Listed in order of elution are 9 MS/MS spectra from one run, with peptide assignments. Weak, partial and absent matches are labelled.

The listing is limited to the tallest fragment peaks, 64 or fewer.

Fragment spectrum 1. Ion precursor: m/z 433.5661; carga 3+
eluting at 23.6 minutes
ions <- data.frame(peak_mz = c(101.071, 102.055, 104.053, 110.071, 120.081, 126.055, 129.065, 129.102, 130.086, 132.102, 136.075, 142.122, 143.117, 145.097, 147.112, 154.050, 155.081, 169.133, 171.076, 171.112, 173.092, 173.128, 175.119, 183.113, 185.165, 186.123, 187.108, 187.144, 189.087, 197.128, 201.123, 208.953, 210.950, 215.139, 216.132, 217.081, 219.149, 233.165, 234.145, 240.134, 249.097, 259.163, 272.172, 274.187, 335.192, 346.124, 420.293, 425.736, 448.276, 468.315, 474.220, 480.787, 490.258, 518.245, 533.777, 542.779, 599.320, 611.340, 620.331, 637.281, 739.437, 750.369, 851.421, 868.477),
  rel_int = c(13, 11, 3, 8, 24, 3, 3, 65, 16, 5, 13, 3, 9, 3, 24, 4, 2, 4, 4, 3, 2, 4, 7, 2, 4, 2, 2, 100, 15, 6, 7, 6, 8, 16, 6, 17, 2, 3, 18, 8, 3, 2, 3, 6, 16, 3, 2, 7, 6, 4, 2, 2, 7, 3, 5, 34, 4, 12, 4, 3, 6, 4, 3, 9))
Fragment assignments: 187.144 a2 | 129.102 y1-H2O | 542.779 y9++ | 147.112 y1 | 234.145 y2 | 217.081 internal-SE | 215.139 b2 | 335.192 y3 | 130.086 y1-NH3 | 189.087 internal-TS | 136.075 Y immonium | 611.340 y5 | 102.055 E immonium | 868.477 y7 | 425.736 y7-H2O++ | 490.258 y8-H2O++ | 201.123 internal-LS | 448.276 y4 | 739.437 y6 | 216.132 y2-H2O | 197.128 b2-H2O | 533.777 y9-H2O++ | 599.320 y10++ | 171.076 internal-TS-H2O | 173.128 internal-LS-CO | 851.421 b7 | 346.124 internal-SEE | 183.113 internal-LS-H2O | 474.220 internal-SEEK
Peptide call: TLSEEKYITSK
Reliability: very strong, 99%

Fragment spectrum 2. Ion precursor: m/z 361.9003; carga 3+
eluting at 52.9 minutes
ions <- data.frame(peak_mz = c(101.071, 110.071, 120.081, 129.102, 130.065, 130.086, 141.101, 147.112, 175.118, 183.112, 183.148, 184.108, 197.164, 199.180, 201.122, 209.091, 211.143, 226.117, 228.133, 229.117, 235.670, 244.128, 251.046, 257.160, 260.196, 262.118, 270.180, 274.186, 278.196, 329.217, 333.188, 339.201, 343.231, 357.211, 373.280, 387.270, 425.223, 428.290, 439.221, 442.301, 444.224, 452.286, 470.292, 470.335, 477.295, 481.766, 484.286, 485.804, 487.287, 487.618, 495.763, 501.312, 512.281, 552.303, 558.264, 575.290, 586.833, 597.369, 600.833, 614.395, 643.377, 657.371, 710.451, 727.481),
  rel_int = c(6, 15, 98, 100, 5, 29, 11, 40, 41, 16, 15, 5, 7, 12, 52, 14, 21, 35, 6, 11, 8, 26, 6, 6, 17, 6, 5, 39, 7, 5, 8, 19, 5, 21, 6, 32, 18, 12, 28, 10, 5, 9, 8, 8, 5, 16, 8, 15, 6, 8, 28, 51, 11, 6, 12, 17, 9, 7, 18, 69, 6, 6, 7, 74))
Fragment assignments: 727.481 y6 | 614.395 y5 | 201.122 a2 | 501.312 y4 | 175.118 y1 | 274.186 y2 | 387.270 y3 | 357.211 b3 | 339.201 b3-H2O | 485.804 y8++ | 428.290 y7++ | 229.117 b2 | 442.301 a4 | 452.286 b4-H2O | 470.292 b4 | 484.286 y4-NH3 | 710.451 y6-NH3 | 597.369 y5-NH3 | 257.160 y2-NH3 | 329.217 a3 | 477.295 y8-NH3++
Peptide call: LDKLLNLVR
Reliability: very strong, 99%

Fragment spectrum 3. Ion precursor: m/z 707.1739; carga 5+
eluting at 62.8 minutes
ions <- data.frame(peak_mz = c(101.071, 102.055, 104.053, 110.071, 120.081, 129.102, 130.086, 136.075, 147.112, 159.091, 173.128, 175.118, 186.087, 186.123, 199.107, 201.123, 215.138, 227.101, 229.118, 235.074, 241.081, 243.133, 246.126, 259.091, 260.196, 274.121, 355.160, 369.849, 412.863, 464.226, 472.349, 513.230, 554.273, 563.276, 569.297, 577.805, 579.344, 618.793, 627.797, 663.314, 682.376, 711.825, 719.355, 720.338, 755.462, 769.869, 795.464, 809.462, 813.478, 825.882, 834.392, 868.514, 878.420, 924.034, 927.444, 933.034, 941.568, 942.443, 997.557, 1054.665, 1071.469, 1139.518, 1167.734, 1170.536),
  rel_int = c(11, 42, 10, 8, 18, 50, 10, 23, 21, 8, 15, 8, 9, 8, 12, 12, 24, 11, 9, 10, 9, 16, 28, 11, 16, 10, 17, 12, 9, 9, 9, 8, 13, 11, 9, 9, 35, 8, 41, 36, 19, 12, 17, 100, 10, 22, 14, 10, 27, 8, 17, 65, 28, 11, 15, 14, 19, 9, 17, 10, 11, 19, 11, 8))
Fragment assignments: 720.338 b13++ | 868.514 y15++ | 129.102 y1-H2O | 102.055 E immonium | 627.797 b11++ | 663.314 b12++ | 579.344 y15+++ | 813.478 y7 | 215.138 internal-TL | 769.869 b14++ | 147.112 y1 | 941.568 y8 | 682.376 internal-PEQTLL | 355.160 internal-PEQ | 834.392 b15++ | 997.557 y17++ | 260.196 y2 | 927.444 b8 | 795.464 y7-H2O | 933.034 y16++ | 554.273 b10-H2O++ | 201.123 internal-VE-CO | 199.107 internal-PT | 711.825 b13-NH3++ | 101.071 Q immonium | 563.276 b10++ | 227.101 internal-EP | 924.034 y16-H2O++ | 259.091 internal-EE | 1167.734 y10 | 130.086 y1-NH3 | 755.462 y13++ | 464.226 b8++ | 229.118 internal-VE | 186.087 internal-AN | 472.349 y4 | 569.297 internal-PEQTL | 241.081 internal-EE-H2O | 618.793 b11-H2O++ | 825.882 b15-NH3++ | 513.230 internal-PTEAN
Peptide call: GRKPDC[+57.0215]VNPTEANVEEPEQTLLIKPEDIVLK
Reliability: very strong, 99%

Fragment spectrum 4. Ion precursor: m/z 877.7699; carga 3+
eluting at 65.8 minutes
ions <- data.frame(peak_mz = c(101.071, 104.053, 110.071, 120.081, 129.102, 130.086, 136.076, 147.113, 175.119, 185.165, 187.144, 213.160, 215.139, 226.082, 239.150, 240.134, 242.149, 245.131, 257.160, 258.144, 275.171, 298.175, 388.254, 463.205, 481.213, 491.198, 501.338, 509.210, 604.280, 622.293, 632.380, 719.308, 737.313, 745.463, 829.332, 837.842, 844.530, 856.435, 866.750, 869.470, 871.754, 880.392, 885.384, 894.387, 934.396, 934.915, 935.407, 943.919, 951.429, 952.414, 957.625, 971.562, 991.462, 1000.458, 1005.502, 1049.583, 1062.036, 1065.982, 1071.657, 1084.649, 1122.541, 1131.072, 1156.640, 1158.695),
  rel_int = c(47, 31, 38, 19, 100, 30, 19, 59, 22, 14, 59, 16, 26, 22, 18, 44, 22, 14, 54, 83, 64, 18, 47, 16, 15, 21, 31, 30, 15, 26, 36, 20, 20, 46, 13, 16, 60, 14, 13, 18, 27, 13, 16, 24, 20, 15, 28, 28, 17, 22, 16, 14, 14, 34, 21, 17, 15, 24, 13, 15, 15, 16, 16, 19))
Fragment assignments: 129.102 y1-H2O | 258.144 y2-NH3 | 275.171 y2 | 844.530 y7 | 147.113 y1 | 257.160 y2-H2O | 388.254 y3 | 101.071 Q immonium | 745.463 y6 | 110.071 H immonium | 632.380 y5 | 1000.458 b17++ | 501.338 y4 | 104.053 M immonium | 130.086 y1-NH3 | 509.210 b4 | 943.919 b16++ | 935.407 b16-NH3++ | 622.293 b5 | 894.387 b15++ | 1065.982 b18++ | 242.149 internal-IQ | 952.414 b8 | 226.082 b2-H2O | 491.198 b4-H2O | 1005.502 y17++ | 934.396 b8-H2O | 737.313 b6 | 719.308 b6-H2O | 1158.695 y10 | 837.842 b14++ | 885.384 b15-H2O++ | 213.160 internal-IV | 604.280 b5-H2O | 934.915 b16-H2O++ | 481.213 a4 | 185.165 internal-IV-CO | 856.435 precursor-CH4SO+++ | 991.462 b17-H2O++ | 245.131 internal-LM | 1071.657 y9 | 829.332 b14-NH3++
Peptide call: ENQHLDSQKMDM[+15.9949]SNIVLMLIQK
Reliability: weak, 50%
Other possibilities: ENQHLDSQKM[+15.9949]DMSNIVLMLIQK - weak, 45%

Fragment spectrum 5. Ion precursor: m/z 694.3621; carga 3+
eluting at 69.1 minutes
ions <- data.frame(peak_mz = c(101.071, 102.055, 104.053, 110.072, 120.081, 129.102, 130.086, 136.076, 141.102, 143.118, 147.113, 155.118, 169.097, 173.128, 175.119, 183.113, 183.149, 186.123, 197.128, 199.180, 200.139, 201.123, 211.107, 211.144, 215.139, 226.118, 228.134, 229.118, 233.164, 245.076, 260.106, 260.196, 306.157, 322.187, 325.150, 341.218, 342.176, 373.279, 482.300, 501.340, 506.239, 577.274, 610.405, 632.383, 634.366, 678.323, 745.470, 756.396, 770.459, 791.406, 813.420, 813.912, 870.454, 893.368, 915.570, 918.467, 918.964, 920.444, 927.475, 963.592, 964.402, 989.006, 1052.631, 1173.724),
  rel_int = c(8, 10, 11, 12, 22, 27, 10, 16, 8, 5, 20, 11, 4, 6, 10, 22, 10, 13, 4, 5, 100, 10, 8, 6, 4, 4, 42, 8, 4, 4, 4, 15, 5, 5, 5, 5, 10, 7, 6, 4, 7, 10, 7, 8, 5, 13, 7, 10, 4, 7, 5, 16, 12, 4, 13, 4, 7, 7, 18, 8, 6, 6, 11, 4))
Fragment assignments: 200.139 a2 | 228.134 b2 | 129.102 y1-H2O | 147.113 y1 | 927.475 y16++ | 813.912 y14++ | 260.196 y2 | 915.570 y8 | 870.454 y15++ | 110.072 H immonium | 104.053 M immonium | 1052.631 y9 | 201.123 internal-LN[+0.9840]-CO | 756.396 y13++ | 102.055 E immonium | 130.086 y1-NH3 | 342.176 b3 | 229.118 internal-LN[+0.9840] | 211.107 b2-NH3 | 101.071 Q immonium | 632.383 y5 | 918.964 y16-NH3++ | 373.279 y3 | 745.470 y6 | 634.366 y11++ | 341.218 internal-LNL | 325.150 b3-NH3 | 501.340 y4 | 260.106 internal-MQ | 245.076 internal-DE | 918.467 y16-H2O++
Peptide call: NLNLN[+0.9840]DESQHGLLMQLLK
Reliability: very strong, 98%

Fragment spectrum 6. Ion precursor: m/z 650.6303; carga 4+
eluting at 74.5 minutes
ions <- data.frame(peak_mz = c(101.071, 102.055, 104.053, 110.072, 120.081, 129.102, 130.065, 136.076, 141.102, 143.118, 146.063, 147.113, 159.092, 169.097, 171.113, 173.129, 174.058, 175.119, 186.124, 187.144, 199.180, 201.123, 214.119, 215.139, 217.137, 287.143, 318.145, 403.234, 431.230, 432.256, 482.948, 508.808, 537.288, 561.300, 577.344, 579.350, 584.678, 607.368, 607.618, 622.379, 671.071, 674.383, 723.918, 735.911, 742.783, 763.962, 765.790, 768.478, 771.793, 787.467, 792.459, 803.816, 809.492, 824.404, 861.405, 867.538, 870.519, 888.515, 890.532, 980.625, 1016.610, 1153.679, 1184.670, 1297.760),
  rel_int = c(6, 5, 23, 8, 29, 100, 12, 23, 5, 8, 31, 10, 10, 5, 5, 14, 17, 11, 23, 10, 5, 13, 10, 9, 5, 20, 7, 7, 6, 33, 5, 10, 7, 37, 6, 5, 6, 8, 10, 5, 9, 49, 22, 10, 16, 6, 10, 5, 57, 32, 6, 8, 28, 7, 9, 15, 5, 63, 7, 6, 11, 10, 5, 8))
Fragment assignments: 888.515 y8 | 771.793 y21+++ | 674.383 y6 | 561.300 y5 | 432.256 y4 | 787.467 y7 | 146.063 a1 | 809.492 y22+++ | 104.053 M immonium | 136.076 Y immonium | 723.918 y13++ | 287.143 b2 | 174.058 b1 | 742.783 y20+++ | 173.129 internal-IS-CO | 201.123 internal-IS | 1016.610 y9 | 175.119 y1 | 607.618 y22++++ isotope | 187.144 internal-TL-CO | 508.808 y9++ | 1153.679 b10 | 735.911 b13++ | 215.139 internal-TL | 671.071 y18+++ | 607.368 y22++++ | 143.118 internal-GL-CO | 318.145 internal-PYG | 792.459 b14++ | 577.344 b10++ | 431.230 internal-PYGL | 482.948 y13+++ | 102.055 E immonium | 171.113 internal-GL
Peptide call: [+42.0106]-MISSKPRLVVPYGLKTLLEGISR
Reliability: very strong, 99%

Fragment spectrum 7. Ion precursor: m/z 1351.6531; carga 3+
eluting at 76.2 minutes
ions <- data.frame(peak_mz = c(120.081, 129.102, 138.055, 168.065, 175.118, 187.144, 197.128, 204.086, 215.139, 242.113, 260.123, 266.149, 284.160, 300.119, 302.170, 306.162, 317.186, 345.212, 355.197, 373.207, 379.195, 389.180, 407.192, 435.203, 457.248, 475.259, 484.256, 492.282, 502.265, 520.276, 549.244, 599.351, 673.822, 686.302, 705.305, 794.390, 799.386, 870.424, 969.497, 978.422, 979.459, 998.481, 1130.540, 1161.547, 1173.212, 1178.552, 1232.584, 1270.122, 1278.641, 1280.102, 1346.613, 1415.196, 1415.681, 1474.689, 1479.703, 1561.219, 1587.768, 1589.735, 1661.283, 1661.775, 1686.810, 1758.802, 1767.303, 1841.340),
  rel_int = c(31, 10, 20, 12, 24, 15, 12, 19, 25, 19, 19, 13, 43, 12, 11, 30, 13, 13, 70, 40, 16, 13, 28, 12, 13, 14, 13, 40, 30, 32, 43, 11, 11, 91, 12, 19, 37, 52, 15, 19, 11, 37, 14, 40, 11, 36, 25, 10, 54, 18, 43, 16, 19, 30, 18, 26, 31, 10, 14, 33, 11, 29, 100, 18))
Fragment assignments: 686.302 y5 | 355.197 b4-H2O | 1278.641 y24++ | 870.424 y7 | 549.244 y4 | 284.160 b3-H2O | 1346.613 y11 | 492.282 a5 | 373.207 b4 | 1161.547 y9 | 998.481 y8 | 799.386 y6 | 1661.775 y30++ isotope | 520.276 b5 | 120.081 F immonium | 1587.768 y13 | 1474.689 y12 | 306.162 y2 | 502.265 b5-H2O | 407.192 internal-TSAF | 215.139 b2 | 1232.584 y10 | 175.118 y1 | 794.390 y13++ | 242.113 internal-TSA-H2O | 260.123 internal-TSA | 1479.703 y27++ | 1415.196 y26++ | 187.144 a2 | 1130.540 y21++ | 1661.283 y30++ | 345.212 a4 | 197.128 b2-H2O | 435.203 y3 | 705.305 internal-PDSLYE | 300.119 internal-PDS | 673.822 y11++ | 302.170 b3 | 1270.122 y24-NH3++
Peptide call: LTSAFPDSLYEC[+57.0215]LPAKGTGSAEAVLQNAYQAIHNEMR
Reliability: very strong, 99%

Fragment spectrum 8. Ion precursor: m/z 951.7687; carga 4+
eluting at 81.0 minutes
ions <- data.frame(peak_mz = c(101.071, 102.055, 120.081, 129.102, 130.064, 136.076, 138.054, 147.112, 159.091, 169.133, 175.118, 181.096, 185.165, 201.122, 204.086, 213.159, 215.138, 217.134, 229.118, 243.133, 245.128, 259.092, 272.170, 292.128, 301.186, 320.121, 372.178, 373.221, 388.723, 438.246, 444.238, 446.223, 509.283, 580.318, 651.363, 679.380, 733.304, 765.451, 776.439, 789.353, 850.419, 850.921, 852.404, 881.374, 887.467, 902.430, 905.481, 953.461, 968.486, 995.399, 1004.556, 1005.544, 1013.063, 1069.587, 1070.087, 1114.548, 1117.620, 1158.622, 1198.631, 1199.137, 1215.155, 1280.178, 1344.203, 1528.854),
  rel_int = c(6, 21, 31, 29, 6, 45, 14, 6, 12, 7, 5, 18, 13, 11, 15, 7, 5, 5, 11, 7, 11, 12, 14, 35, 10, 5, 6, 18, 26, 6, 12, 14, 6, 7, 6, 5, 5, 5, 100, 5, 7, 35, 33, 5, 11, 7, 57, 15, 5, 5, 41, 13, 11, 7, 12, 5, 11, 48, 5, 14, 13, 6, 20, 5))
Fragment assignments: 776.439 y8 | 905.481 y9 | 1158.622 b21++ | 136.076 Y immonium | 1004.556 y10 | 292.128 b2 | 120.081 F immonium | 129.102 y1-H2O | 388.723 y8++ | 102.055 E immonium | 1344.203 b24++ | 373.221 y11+++ | 1215.155 b22++ | 185.165 internal-LV-CO | 444.238 y9-H2O++ | 259.092 internal-EE | 201.122 internal-LS | 1117.620 y11 | 245.128 internal-PF | 229.118 internal-DI | 887.467 y9-H2O | 301.186 y3 | 243.133 internal-IE | 213.159 internal-LV | 580.318 y6 | 651.363 b12++ | 509.283 y5 | 438.246 y4 | 147.112 y1 | 372.178 internal-IEE | 101.071 Q immonium | 217.134 internal-PF-CO | 679.380 y7 | 215.138 internal-IE-CO
Peptide call: YQPFKPLSIGGIIILKDTSEDIEELVEPVAAHGPK
Reliability: strong, 90%

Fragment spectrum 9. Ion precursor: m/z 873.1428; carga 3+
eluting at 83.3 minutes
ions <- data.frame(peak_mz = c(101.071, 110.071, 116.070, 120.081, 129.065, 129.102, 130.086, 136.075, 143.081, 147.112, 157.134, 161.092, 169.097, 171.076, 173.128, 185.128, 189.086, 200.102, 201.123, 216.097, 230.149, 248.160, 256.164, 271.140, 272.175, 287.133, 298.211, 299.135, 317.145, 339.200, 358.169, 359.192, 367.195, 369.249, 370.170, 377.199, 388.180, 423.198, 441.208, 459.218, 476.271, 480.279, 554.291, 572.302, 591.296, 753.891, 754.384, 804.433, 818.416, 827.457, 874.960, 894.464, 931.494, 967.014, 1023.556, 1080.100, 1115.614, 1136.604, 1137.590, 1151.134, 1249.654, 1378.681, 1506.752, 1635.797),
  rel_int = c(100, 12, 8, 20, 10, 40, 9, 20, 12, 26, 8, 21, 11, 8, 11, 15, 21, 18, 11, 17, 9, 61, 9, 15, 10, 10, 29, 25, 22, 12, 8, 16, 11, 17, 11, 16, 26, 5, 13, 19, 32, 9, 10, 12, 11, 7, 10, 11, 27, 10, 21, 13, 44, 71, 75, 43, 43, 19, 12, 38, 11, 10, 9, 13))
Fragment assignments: 101.071 Q immonium | 1023.556 y17++ | 967.014 y16++ | 248.160 y2 | 931.494 y15++ | 1115.614 y19++ | 1080.100 y18++ | 129.102 y1-H2O | 1151.134 y20++ | 476.271 y4 | 298.211 internal-ALL | 818.416 y13++ | 388.180 b4 | 147.112 y1 | 299.135 b3-H2O | 317.145 b3 | 189.086 b2 | 161.092 a2 | 874.960 y14++ | 120.081 F immonium | 459.218 b5 | 200.102 internal-QA | 369.249 internal-AALL | 216.097 internal-SQ | 377.199 y3 | 359.192 y3-H2O | 185.128 internal-AL | 271.140 internal-QAA | 441.208 b5-H2O | 894.464 y7 | 572.302 b6 | 143.081 internal-AA | 591.296 y5 | 370.170 b4-H2O | 554.291 b6-H2O | 287.133 internal-SQA | 230.149 y2-H2O | 130.086 y1-NH3 | 256.164 internal-AAL | 116.070 y2-NH3++ | 171.076 b2-H2O | 358.169 internal-SQAA | 157.134 internal-AL-CO | 753.891 y12++
Peptide call: TSQAALLALLEQELIERFDVETK
Reliability: very strong, 99%

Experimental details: The sample material stems from Homo sapiens. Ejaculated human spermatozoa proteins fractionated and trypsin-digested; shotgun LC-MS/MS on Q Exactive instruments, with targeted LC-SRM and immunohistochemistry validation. Experimental condition: material: ejaculated spermatozoa. Protein digestion was performed with trypsin. Fragmentation technique: HCD.